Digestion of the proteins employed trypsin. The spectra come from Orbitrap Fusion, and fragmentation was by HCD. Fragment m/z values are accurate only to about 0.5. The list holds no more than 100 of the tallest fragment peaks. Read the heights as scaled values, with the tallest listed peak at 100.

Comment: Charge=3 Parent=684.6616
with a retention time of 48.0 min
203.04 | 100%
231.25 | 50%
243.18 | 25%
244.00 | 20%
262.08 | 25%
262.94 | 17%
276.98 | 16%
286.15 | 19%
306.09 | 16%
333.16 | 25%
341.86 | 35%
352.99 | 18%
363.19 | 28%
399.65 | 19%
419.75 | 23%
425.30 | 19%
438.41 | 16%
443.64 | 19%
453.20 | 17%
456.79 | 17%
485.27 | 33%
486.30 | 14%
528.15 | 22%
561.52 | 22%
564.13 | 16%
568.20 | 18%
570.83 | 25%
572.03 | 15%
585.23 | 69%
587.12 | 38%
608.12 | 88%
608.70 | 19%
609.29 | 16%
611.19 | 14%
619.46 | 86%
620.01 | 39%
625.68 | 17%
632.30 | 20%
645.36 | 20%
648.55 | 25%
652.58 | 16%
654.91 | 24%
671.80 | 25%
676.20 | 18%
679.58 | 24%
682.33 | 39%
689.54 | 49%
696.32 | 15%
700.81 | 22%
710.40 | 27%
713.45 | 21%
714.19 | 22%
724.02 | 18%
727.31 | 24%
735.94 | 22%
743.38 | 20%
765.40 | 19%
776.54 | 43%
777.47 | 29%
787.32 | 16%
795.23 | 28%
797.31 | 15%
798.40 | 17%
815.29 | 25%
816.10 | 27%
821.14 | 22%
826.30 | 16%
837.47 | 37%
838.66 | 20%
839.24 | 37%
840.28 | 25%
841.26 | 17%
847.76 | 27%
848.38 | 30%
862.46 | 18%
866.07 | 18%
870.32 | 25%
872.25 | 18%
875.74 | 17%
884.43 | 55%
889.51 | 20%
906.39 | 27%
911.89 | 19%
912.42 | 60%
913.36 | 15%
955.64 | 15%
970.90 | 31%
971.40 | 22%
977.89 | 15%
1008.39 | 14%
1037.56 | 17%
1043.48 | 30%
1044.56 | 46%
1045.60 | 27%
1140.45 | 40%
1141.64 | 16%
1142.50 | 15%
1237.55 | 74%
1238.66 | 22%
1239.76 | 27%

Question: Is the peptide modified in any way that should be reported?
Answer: No modifications to list.

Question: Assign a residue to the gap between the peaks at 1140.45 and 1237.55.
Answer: The interval measures 97.10 and matches proline (P), residue mass 97.05.

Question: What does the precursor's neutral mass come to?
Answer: 2050.963 Da, where the mass equals 3 times (m/z − 1.00728).

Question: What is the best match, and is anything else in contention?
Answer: TEFGHKDPPGFETYLADK (99%)

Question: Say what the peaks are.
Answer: a2+ at 203.04 | b2+ at 231.25 | y2+ at 262.08 | y3+ at 333.16 | b8++ at 456.79 | y10++ at 570.83 | y16+++ at 608.12 | y11++ at 619.46 | b12++ at 671.80 | b6-H2O+ at 682.33 | y6+ at 710.40 | b7-H2O+ at 797.31 | b7+ at 815.29 | y7+ at 839.24 | y7+ iso1 at 840.28 | b8+ at 912.42 | b8+ iso1 at 913.36 | y9+ at 1043.48 | y10+ at 1140.45 | y10+ iso1 at 1141.64 | y11+ at 1237.55 | y11+ iso1 at 1238.66

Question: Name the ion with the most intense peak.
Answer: At m/z 203.04: a2+, corresponding to the first 2 residues (TE), charge 1+, minus CO.

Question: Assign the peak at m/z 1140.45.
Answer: It is y10+ at m/z 1140.45: the last 10 residues (PGFETYLADK), charge 1+.

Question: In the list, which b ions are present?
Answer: b2, b7, b8 and b12.